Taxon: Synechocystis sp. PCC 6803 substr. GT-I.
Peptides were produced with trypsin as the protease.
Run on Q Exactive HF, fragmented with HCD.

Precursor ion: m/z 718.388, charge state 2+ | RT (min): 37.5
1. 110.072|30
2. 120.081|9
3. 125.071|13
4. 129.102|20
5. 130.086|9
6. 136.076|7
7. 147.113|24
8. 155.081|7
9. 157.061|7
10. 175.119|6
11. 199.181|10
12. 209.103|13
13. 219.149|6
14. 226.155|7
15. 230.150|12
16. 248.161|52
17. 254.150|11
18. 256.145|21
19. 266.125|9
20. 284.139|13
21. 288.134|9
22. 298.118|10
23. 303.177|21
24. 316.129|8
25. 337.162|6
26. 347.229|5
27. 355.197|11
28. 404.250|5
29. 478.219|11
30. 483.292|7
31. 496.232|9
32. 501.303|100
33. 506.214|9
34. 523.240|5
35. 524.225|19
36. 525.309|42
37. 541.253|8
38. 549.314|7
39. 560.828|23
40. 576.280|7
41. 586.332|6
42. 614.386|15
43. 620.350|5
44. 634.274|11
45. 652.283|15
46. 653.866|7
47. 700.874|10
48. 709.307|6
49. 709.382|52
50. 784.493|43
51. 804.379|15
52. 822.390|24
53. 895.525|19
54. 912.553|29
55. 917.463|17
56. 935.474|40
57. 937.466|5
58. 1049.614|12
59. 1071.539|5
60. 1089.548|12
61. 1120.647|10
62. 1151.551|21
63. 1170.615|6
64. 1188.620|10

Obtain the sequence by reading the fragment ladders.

The precursor appears at m/z 718.388 with charge 2+; its neutral mass is 1434.761 Da.

The y series is read from the C-terminus and starts from water plus a proton (19.018):
y1 147.113: +128.095 = K
y2 248.161: +101.048 = T
y3 347.229: +99.068 = V
y4 404.250: +57.021 = G
y5 501.303: +97.053 = P
y6 614.386: +113.083 = L/I
y8 784.493: +170.107 = possibly A + V, or G + L/I (order not shown)
y9 912.553: +128.060 = Q
y10 1049.614: +137.061 = H
y11 1120.647: +71.033 = A
Whole peptide (MH+) minus the last y ion: 315.12 = possibly E + W (order not shown)

The b series is read from the N-terminus and starts from a proton (1.007):
b2 316.129: +315.122 = possibly E + W (order not shown)
b4 524.225: +208.096 = possibly A + H (order not shown)
b5 652.283: +128.058 = Q
b6 709.307: +57.024 = G
b7 822.390: +113.083 = L/I
b8 935.474: +113.084 = L/I
b10 1089.548: +154.074 = possibly G + P (order not shown)
b11 1188.620: +99.072 = V
Subtracting water and the last b ion from MH+: 229.14 = possibly K + T (order not shown)

These singly charged ions give only part of the sequence: <gap 315.122>AHQGLLPGVTK. L is written for L/I.

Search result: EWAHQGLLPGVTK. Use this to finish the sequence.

EW weighs 315.122, for the gap of 315.122.
Whole peptide: calculated 1434.762 Da, measured 1434.761.

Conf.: almost certain
Explained peaks: 147.11 y1, 248.16 y2, 347.23 y3, 404.25 y4, 501.30 y5, 614.39 y6, 784.49 y8, 912.55 y9, 1049.61 y10, 525.31 y10++, 1120.65 y11, 560.83 y11++, 653.87 y12++, 316.13 b2, 524.23 b4, 652.28 b5, 709.31 b6, 822.39 b7, 935.47 b8, 1089.55 b10, 1188.62 b11, 129.10 y1-H2O, 130.09 y1-NH3, 230.15 y2-H2O, 483.29 y5-H2O, 895.53 y9-NH3, 298.12 b2-H2O, 506.21 b4-H2O, 634.27 b5-H2O, 804.38 b7-H2O, 917.46 b8-H2O, 1071.54 b10-H2O, 1170.62 b11-H2O, 288.13 a2, 496.23 a4, 709.38 precursor-H2O++, 155.08 PG internal, 209.10 AH internal, 254.15 PGV internal, 266.13 HQ internal, 337.16 AHQ internal, 355.20 PGVT internal, 523.24 WAHQ internal, 110.07 imm H